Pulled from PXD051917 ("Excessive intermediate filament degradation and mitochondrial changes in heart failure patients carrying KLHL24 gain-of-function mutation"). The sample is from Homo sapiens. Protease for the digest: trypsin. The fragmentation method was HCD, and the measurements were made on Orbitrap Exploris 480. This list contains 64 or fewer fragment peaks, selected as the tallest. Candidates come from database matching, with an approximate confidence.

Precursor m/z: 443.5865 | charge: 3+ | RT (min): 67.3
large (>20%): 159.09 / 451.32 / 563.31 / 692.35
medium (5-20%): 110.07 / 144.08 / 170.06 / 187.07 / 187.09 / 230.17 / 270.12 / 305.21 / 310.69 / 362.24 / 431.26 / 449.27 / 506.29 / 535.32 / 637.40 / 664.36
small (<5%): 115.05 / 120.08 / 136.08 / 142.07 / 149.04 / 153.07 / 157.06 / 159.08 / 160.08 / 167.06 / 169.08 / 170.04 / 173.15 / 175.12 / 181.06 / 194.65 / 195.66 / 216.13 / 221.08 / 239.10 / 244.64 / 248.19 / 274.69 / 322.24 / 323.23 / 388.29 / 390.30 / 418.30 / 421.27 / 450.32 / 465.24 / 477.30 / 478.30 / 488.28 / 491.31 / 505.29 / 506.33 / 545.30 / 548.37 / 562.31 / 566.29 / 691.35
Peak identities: 451.32 y1 +K[TMTpro]; 637.40 y2 +W; 362.24 b1 +[TMTpro]-G; 449.27 b2 +S; 506.29 b3 +G; 563.31 b4 +G; 692.35 b5 +E; 310.69 y2-NH3 2+; 431.26 b2-H2O; 488.28 b3-H2O; 545.30 b4-H2O; 421.27 a2; 478.30 a3; 535.32 a4; 664.36 a5; 115.05 int. GG; 159.08 int. GE-CO; 187.07 int. GE; 159.09 immonium W; 305.21 intact tag
Suggested sequence: [TMTpro]-GSGGEWK[TMTpro] [very high]
Mods: a TMTpro tag on the N-terminus and a TMTpro tag on K7; Chemical formula: C47[13C]14H95N11[15N]4O17; Calculated mass: 1327.7381 Da; Precursor error: -0.4 ppm; Bond coverage: 6 of 6; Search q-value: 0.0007; From protein: Neuroblast differentiation-associated protein AHNAK (AHNAK, Q09666); Species: Homo sapiens; Observed mass: 1327.738 Da